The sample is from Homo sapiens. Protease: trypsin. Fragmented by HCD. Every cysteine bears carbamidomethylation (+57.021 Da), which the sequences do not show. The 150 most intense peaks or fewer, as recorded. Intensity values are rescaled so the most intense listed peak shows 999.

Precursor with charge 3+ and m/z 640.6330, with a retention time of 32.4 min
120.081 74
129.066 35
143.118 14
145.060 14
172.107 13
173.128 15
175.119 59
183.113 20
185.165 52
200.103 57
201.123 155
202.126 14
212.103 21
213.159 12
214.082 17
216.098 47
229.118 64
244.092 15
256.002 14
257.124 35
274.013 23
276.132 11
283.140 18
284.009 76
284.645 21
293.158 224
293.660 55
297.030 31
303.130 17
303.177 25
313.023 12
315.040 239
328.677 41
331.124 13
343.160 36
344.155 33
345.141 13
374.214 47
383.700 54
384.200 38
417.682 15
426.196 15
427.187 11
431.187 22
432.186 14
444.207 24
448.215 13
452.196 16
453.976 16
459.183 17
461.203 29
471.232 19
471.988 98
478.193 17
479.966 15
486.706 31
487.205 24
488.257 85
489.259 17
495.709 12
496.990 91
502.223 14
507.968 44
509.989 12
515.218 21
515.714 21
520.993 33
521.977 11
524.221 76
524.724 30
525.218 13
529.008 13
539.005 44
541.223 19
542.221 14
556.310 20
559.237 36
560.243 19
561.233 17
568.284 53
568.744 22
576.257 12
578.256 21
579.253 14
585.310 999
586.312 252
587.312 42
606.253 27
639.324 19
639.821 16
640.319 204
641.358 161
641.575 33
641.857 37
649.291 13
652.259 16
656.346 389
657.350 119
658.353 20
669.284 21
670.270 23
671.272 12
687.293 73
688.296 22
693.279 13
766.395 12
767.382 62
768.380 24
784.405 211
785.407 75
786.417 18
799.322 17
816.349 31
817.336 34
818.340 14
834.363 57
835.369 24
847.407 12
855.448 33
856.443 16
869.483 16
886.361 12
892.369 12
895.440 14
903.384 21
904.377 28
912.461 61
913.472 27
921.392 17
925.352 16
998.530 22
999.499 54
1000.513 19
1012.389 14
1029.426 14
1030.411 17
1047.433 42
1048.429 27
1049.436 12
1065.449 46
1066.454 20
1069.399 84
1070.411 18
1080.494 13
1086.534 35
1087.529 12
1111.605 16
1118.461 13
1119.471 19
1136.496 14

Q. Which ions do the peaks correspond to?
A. 175.119 = y1 | 303.177 = y2 | 374.214 = y3 | 488.257 = y4 | 585.310 = y5 | 293.158 = y5++ | 656.346 = y6 | 328.677 = y6++ | 784.405 = y7 | 855.448 = y8 | 912.461 = y9 | 999.499 = y10 | 1086.534 = y11 | 229.118 = b2 | 343.160 = b3 | 444.207 = b4 | 559.237 = b5 | 687.293 = b6 | 834.363 = b7 | 921.392 = b8 | 1065.449 = b10 | 471.232 = y4-NH3 | 568.284 = y5-NH3 | 284.645 = y5-NH3++ | 767.382 = y7-NH3 | 895.440 = y9-NH3 | 426.196 = b4-H2O | 541.223 = b5-H2O | 669.284 = b6-H2O | 670.270 = b6-NH3 | 816.349 = b7-H2O | 817.336 = b7-NH3 | 903.384 = b8-H2O | 1047.433 = b10-H2O | 201.123 = a2 | 129.066 = int(GA) | 145.060 = int(SG) | 172.107 = int(AQ-CO) | 200.103 = int(AQ) | 212.103 = int(PN) | 216.098 = int(NT) | 244.092 = int(DQ) | 257.124 = int(GAQ) | 276.132 = int(QF) | 283.140 = int(APN) | 303.130 = int(SSGA) | 331.124 = int(NTD) | 344.155 = int(SGAQ) | 345.141 = int(TDQ) | 459.183 = int(NTDQ) | 478.193 = int(DQFS) | 120.081 = imm(F) | 202.126 = a2 iso1 | 293.660 = y5++ iso1 | 489.259 = y4 iso1 | 560.243 = b5 iso1 | 586.312 = y5 iso1 | 587.312 = y5 iso2 | 657.350 = y6 iso1 | 658.353 = y6 iso2 | 671.272 = b6-NH3 iso1 | 688.296 = b6 iso1 | 768.380 = y7-NH3 iso1 | 785.407 = y7 iso1 | 786.417 = y7 iso2 | 818.340 = b7-NH3 iso1 | 835.369 = b7 iso1 | 913.472 = y9 iso1 | 1048.429 = b10-H2O iso1 | 1049.436 = b10-H2O iso2 | 1066.454 = b10 iso1 | 1087.529 = y11 iso1

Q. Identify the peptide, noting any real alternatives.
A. N(+0.98)LNTDQFSSGAQAPNAQR
Estimated confidence: 98%
Competing matches: n/a

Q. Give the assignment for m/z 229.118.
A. m/z 229.118 is b2: the first 2 residues (NL), charge 1+.

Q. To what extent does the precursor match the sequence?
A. The mass error is +0.1 ppm, as the calculated m/z is 640.6329.